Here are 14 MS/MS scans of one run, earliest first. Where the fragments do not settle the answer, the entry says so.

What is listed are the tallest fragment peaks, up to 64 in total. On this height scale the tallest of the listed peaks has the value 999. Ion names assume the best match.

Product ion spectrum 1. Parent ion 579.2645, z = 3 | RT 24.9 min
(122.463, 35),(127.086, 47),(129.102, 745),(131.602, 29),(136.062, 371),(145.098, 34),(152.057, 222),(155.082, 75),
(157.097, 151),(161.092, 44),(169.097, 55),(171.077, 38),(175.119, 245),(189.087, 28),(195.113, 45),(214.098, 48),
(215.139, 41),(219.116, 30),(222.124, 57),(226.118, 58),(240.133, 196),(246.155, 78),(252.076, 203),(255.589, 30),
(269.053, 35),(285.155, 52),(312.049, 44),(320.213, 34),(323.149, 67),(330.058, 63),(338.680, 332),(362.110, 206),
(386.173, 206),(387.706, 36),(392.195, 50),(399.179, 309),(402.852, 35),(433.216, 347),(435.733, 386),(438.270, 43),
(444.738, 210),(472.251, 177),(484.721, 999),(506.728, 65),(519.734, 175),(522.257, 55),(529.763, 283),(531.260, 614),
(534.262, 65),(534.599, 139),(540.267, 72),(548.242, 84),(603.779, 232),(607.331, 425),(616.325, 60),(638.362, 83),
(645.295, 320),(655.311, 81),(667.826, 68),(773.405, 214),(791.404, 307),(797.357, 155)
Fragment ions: [(169.097, "b2"), (175.119, "y1"), (195.113, "y3++"), (222.124, "b3-H2O"), (240.133, "b3"), (399.179, "y6++"), (797.357, "y6")]
Best match: APAPAPPGT[+79.9663]VT[+79.9663]QVDVR [45%]; GVQKPAGPS[+79.9663]TSPDGNSR selected as M+1 [25%]; something unlisted [30%]
The evidence is split between these peptides.

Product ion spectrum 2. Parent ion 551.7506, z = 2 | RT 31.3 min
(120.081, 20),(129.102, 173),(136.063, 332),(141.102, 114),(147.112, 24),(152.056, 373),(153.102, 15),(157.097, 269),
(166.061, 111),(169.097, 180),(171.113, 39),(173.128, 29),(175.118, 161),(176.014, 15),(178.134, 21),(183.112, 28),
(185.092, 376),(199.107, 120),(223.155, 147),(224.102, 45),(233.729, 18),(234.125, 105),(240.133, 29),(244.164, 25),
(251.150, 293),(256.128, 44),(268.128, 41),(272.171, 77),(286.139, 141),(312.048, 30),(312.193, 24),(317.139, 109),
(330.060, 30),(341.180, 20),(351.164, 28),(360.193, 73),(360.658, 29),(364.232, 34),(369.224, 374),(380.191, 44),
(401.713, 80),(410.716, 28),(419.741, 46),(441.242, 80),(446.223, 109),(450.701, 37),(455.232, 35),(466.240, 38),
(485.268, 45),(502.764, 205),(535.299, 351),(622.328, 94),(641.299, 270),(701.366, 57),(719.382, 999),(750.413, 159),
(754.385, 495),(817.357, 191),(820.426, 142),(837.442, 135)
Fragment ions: [(157.097, "a2"), (171.113, "internal PT-CO"), (175.118, "y1"), (185.092, "b2"), (199.107, "internal PT"), (268.128, "b3-H2O"), (272.171, "y2"), (286.139, "b3"), (317.139, "y5++"), (360.193, "y7-H3PO4++"), (360.658, "y6++"), (369.224, "y3"), (410.716, "y8-H3PO4++"), (450.701, "y8-H2O++"), (502.764, "prec-H3PO4++"), (535.299, "y5-H3PO4"), (622.328, "y6-H3PO4"), (719.382, "y7-H3PO4"), (817.357, "y7"), (820.426, "y8-H3PO4")]
Best match: SPTPSPS[+79.9663]PPR [98%]
PTMs: phosphorylation on S7
Calculated mass: 1101.4856 Da
Backbone bonds with an ion: 7 of 9
Order taken from the database: S1-P2, P6-S7

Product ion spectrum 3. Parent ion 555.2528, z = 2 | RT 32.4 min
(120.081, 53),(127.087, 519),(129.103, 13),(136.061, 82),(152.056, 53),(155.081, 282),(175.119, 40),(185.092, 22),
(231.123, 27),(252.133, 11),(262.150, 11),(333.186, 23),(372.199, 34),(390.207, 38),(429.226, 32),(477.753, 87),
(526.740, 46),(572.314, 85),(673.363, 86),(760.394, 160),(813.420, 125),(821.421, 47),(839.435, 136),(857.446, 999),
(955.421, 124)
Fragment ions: [(127.087, "a2"), (155.081, "b2"), (175.119, "y1"), (185.092, "internal PS"), (252.133, "b3"), (262.150, "y2"), (333.186, "y3"), (372.199, "y4-H2O"), (390.207, "y4"), (429.226, "y9-H3PO4++"), (477.753, "y10-H3PO4++"), (526.740, "y10++"), (572.314, "y6-H3PO4"), (673.363, "y7-H3PO4"), (760.394, "y8-H3PO4"), (857.446, "y9-H3PO4"), (955.421, "y9")]
Best match: GPPSTS[+79.9663]LGASR [90%]; GPPST[+79.9663]SLGASR [5%]
Localization is not certain.
PTMs: phosphorylation on S6
Calculated mass: 1108.4914 Da
Backbone bonds with an ion: 7 of 10
Order taken from the database: S4-L7

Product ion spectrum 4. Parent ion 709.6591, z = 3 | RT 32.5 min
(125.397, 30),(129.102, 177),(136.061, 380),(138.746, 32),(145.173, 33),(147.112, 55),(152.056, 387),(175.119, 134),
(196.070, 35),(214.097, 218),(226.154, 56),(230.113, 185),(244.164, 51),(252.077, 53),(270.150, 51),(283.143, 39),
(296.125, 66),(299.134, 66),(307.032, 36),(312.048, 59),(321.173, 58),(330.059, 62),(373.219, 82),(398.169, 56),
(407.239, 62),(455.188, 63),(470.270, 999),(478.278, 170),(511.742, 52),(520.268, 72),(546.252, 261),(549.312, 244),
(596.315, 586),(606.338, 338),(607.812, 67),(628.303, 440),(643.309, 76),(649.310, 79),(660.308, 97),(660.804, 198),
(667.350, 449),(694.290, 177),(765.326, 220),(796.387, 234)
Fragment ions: [(175.119, "y1"), (270.150, "y5-H3PO4++"), (373.219, "y3"), (398.169, "internal PGQD"), (407.239, "b4"), (470.270, "y4"), (478.278, "b5"), (549.312, "b6"), (596.315, "y6-H3PO4"), (606.338, "b7"), (667.350, "y7-H3PO4"), (694.290, "y6"), (765.326, "y7")]
Best match: GLVHAAGPGQDSGSQAGS[+79.9663]PPTR [90%]
PTMs: phosphorylation on S18
Calculated mass: 2125.9542 Da
Backbone bonds with an ion: 9 of 21
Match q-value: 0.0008
Order taken from the database: G1-H4, P8-Q15, G17-S18, P20-T21

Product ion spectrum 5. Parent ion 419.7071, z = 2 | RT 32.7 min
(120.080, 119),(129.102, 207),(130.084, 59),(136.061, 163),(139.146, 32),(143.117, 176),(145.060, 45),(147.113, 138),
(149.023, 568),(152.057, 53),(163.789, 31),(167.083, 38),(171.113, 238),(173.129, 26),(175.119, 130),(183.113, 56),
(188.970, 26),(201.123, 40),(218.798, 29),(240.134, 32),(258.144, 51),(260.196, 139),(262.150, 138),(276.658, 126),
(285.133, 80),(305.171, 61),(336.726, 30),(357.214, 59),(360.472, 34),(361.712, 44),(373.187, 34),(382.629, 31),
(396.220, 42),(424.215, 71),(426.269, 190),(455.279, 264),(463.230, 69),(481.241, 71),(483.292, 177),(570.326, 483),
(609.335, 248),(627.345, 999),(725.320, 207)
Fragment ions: [(129.102, "y1-H2O"), (130.084, "y1-NH3"), (143.117, "a2"), (145.060, "internal GS"), (147.113, "y1"), (171.113, "b2"), (240.134, "b3-H2O"), (258.144, "b3"), (260.196, "y2"), (426.269, "y4-H3PO4"), (481.241, "b6-H3PO4"), (483.292, "y5-H3PO4"), (570.326, "y6-H3PO4"), (627.345, "y7-H3PO4"), (725.320, "y7")]
Best match: LGSGPS[+79.9663]IK [98%]
PTMs: phosphorylation on S6
Calculated mass: 837.3997 Da
Backbone bonds with an ion: 5 of 7
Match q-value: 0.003
Order taken from the database: G4-S6

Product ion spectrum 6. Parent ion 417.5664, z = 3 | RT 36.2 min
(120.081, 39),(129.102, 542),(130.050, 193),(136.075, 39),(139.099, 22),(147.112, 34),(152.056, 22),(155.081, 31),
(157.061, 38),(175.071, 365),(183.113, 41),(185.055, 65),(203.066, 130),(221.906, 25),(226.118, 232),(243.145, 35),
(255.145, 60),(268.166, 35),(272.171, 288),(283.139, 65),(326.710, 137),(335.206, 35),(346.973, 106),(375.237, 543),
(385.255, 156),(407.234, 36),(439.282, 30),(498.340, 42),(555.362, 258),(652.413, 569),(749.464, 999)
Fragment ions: [(155.081, "internal PG"), (175.071, "a2"), (185.055, "b2-H2O"), (203.066, "b2"), (243.145, "internal NK"), (255.145, "y2-NH3"), (268.166, "internal PGL"), (272.171, "y2"), (326.710, "y6++"), (375.237, "y7++"), (385.255, "y3"), (439.282, "y8++"), (498.340, "y4"), (555.362, "y5"), (652.413, "y6"), (749.464, "y7")]
Best match: DSGNKPPGLLPR [99%]
PTMs: none
Calculated mass: 1249.6779 Da
Backbone bonds with an ion: 8 of 11
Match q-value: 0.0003
Order taken from the database: D1-S2, G3-N4, P11-R12

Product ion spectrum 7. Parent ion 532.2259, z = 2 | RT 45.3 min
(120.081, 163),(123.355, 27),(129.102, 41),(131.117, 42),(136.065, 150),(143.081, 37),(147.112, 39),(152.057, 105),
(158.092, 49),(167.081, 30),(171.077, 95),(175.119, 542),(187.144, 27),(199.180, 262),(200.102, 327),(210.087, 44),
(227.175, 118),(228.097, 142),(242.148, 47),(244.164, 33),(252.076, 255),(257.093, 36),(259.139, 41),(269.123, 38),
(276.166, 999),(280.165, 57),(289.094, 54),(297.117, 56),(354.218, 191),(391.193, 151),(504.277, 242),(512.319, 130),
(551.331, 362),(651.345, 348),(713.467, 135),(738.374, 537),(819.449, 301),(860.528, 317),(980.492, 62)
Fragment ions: [(120.081, "immonium F"), (158.092, "y1-NH3"), (175.119, "y1"), (228.097, "b3-H3PO4"), (259.139, "y2-NH3"), (276.166, "y2"), (391.193, "y3"), (504.277, "y4"), (651.345, "y5"), (738.374, "y6")]
Best match: GS[+79.9663]TSFLDTR [85%]; GST[+79.9663]SFLDTR [15%]
Localization is not certain.
PTMs: phosphorylation on S2
Calculated mass: 1062.4383 Da
Backbone bonds with an ion: 6 of 8
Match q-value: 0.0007
Order taken from the database: G1-T3

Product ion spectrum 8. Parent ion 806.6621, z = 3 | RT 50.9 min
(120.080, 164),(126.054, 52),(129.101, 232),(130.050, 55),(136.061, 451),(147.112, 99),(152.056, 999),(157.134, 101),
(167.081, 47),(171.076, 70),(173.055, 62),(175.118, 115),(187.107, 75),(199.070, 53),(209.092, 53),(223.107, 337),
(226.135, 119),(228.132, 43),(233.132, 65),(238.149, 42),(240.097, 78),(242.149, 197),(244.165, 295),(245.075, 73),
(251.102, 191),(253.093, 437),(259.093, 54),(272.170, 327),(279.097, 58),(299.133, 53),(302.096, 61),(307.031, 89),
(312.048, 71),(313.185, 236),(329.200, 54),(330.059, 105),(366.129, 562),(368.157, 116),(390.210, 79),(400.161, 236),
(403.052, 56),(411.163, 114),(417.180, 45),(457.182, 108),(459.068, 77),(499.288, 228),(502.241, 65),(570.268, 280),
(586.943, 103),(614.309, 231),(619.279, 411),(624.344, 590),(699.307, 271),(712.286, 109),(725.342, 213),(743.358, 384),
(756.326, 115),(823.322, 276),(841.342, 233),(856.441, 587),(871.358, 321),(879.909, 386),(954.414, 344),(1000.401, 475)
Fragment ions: [(120.080, "immonium F"), (129.101, "y1-H2O"), (147.112, "y1"), (173.055, "internal GD"), (187.107, "internal SV"), (244.165, "y2"), (245.075, "internal DE"), (253.093, "b2"), (259.093, "internal EE"), (299.133, "y5++"), (302.096, "internal EGD"), (313.185, "y3-H3PO4"), (400.161, "b3"), (411.163, "y3"), (457.182, "b4"), (499.288, "y5-H3PO4"), (502.241, "y9-H3PO4++"), (570.268, "b5"), (614.309, "y6-H3PO4"), (699.307, "b6"), (712.286, "y6"), (743.358, "y7-H3PO4"), (756.326, "b7"), (823.322, "y7-H2O"), (841.342, "y7"), (856.441, "y8-H3PO4"), (871.358, "b8"), (954.414, "y8"), (1000.401, "b9")]
Best match: DHFGLEGDEESTM[+15.9949]LEDSVS[+79.9663]PK [99%]
PTMs: oxidation on M13 and phosphorylation on S19
Calculated mass: 2416.9618 Da
Backbone bonds with an ion: 15 of 20
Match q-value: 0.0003
Order taken from the database: D1-H2, E10-M13, S17-V18

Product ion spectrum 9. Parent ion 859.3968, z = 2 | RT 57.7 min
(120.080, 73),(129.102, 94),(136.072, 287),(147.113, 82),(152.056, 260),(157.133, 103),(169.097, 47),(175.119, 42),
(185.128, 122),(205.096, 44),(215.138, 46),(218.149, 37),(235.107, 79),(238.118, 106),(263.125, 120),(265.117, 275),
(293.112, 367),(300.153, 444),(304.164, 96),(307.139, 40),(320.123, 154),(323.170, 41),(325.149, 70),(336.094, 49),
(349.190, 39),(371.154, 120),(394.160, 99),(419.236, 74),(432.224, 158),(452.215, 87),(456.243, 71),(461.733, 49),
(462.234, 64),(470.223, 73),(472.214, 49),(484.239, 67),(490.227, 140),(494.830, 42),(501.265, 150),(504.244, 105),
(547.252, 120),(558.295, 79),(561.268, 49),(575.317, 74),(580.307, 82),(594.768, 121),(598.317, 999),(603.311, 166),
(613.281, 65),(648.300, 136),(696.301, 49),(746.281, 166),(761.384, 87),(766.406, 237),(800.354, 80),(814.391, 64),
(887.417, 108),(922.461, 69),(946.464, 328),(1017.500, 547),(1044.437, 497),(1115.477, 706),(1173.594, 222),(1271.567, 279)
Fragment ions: [(120.080, "immonium F"), (129.102, "y1-H2O"), (147.113, "y1"), (157.133, "a2"), (185.128, "b2"), (205.096, "internal FG"), (215.138, "internal LT"), (218.149, "y2"), (300.153, "b3"), (304.164, "internal FGV"), (320.123, "internal DFG"), (349.190, "y3"), (432.224, "y4-H3PO4"), (504.244, "b5"), (547.252, "y5-H3PO4"), (575.317, "a6"), (603.311, "b6"), (648.300, "y6-H3PO4"), (746.281, "y6"), (761.384, "y7-H3PO4"), (946.464, "y9-H3PO4"), (1017.500, "y10-H3PO4"), (1044.437, "y9"), (1115.477, "y10"), (1173.594, "y12-H3PO4"), (1271.567, "y12")]
Best match: LADFGVAGQLTDT[+79.9663]MAK [98%]
PTMs: phosphorylation on T13
Calculated mass: 1716.7794 Da
Backbone bonds with an ion: 10 of 15
Order taken from the database: L1-A2, G8-L10, T11-T13

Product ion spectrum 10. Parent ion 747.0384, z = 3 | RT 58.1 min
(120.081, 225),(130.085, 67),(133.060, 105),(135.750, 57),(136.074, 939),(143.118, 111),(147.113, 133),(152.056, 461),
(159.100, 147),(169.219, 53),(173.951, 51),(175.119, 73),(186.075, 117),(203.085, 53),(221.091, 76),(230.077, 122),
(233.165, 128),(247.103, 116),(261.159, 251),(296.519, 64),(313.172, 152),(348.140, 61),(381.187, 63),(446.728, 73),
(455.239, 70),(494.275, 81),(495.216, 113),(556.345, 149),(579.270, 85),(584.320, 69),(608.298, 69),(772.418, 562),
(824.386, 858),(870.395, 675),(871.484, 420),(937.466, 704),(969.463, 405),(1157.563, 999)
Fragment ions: [(130.085, "y1-NH3"), (136.074, "immonium Y"), (147.113, "y1"), (221.091, "internal YG"), (230.077, "internal GGD"), (381.187, "b4"), (494.275, "b5"), (556.345, "y5-H3PO4"), (772.418, "y7-H3PO4"), (824.386, "b9"), (870.395, "y7"), (871.484, "y8-H3PO4"), (937.466, "b10"), (969.463, "y8"), (1157.563, "b12")]
Best match: VGSHITGGDIYGIVSENS[+79.9663]LIK [90%]
PTMs: phosphorylation on S18
Calculated mass: 2238.0933 Da
Backbone bonds with an ion: 8 of 20
Order taken from the database: V1-H4, T6-D9, Y11-G12, S15-I20

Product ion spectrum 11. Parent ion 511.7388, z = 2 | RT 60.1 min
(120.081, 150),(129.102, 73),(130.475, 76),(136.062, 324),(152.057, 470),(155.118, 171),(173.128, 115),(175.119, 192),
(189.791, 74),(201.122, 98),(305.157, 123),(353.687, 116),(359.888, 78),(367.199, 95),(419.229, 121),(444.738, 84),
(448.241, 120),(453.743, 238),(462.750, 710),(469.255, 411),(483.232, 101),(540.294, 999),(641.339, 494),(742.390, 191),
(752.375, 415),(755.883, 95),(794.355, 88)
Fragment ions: [(120.081, "immonium F"), (175.119, "y1"), (305.157, "y2-NH3"), (419.229, "y7-H2O++"), (462.750, "prec-H3PO4++"), (469.255, "y3"), (540.294, "y4"), (641.339, "y5"), (742.390, "y6")]
Best match: S[+79.9663]LTTAFFR [95%]
PTMs: phosphorylation on S1
Calculated mass: 1021.4634 Da
Backbone bonds with an ion: 5 of 7
Order taken from the database: S1-L2

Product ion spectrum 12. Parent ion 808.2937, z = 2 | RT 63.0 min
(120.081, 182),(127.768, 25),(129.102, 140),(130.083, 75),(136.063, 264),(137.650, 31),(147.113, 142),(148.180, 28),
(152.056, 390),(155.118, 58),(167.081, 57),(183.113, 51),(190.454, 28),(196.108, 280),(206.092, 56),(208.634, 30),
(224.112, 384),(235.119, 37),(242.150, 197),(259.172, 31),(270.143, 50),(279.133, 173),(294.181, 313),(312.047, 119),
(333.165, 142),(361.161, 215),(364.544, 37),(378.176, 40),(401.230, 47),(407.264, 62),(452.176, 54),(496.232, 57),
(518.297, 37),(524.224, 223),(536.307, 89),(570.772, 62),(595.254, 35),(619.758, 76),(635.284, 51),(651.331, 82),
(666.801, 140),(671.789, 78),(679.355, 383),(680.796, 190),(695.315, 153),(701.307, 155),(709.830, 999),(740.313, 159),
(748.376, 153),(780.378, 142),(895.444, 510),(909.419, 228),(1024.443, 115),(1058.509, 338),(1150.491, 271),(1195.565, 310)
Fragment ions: [(120.081, "immonium F"), (129.102, "y1-H2O"), (147.113, "y1"), (270.143, "b3-H3PO4"), (294.181, "y2"), (407.264, "y3"), (518.297, "y4-H2O"), (536.307, "y4"), (651.331, "y5"), (780.378, "y6"), (909.419, "y7"), (1024.443, "y8"), (1150.491, "y10-H3PO4")]
Best match: S[+79.9663]SLS[+79.9663]GDEEDELFK [50%]; SS[+79.9663]LS[+79.9663]GDEEDELFK [50%]
Localization is not certain.

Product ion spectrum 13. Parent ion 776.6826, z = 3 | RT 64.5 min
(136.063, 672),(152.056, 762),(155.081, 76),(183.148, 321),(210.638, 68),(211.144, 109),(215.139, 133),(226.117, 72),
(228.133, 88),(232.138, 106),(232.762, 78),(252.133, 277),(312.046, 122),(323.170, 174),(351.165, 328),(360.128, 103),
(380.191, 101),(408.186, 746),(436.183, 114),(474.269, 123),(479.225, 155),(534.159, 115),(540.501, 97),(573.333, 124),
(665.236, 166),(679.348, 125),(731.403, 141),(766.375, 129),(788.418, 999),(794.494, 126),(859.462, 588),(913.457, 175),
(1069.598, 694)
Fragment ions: [(155.081, "internal PG"), (183.148, "internal PL-CO"), (211.144, "internal PL"), (226.117, "internal GAP"), (232.138, "y2"), (252.133, "a3"), (323.170, "a4"), (351.165, "b4"), (380.191, "a5"), (408.186, "b5"), (474.269, "y4"), (479.225, "b6"), (534.159, "internal PS[+79.9663]PGD"), (573.333, "y5"), (731.403, "y7"), (788.418, "y8"), (859.462, "y9"), (1069.598, "y11")]
Best match: [-17.0265]-QPAAGAPS[+79.9663]PGDSC[+57.0215]PLAGSAVLEGR [75%]; [-17.0265]-QPAAGAPSPGDS[+79.9663]C[+57.0215]PLAGSAVLEGR [15%]
Localization is not certain.

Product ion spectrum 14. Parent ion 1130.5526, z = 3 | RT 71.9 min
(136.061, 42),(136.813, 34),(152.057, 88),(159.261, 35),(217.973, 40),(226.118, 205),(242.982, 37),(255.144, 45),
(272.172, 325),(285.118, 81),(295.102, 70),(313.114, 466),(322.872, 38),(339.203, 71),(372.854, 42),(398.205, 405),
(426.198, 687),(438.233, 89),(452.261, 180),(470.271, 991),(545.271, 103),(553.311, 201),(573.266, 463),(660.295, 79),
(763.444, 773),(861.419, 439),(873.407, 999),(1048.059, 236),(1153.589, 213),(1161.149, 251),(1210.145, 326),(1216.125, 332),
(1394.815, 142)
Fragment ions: [(226.118, "internal PQ"), (255.144, "y2-NH3"), (272.172, "y2"), (285.118, "a4"), (295.102, "b4-H2O"), (313.114, "b4"), (339.203, "internal PQL"), (398.205, "a5"), (426.198, "b5"), (452.261, "y4-H2O"), (470.271, "y4"), (545.271, "a6"), (553.311, "y5-H3PO4"), (573.266, "b6"), (660.295, "b7"), (763.444, "y7-H3PO4"), (861.419, "y7"), (873.407, "b9"), (1153.589, "y22-H3PO4++"), (1210.145, "y23-H3PO4++"), (1216.125, "b25-H3PO4++")]
Best match: [-17.0265]-QGSGLFSNVLISGHGPGAHPQLPLT[+79.9663]PLT[+79.9663]PTPR [80%]; something unlisted [20%]

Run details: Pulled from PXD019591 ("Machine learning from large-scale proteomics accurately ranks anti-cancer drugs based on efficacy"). Source species: Homo sapiens. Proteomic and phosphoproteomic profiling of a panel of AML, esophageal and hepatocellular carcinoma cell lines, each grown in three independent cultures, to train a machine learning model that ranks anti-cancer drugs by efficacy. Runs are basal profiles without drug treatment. Sample details: material: cancer cell line. Protein cleavage by trypsin. Recorded on Q Exactive Plus.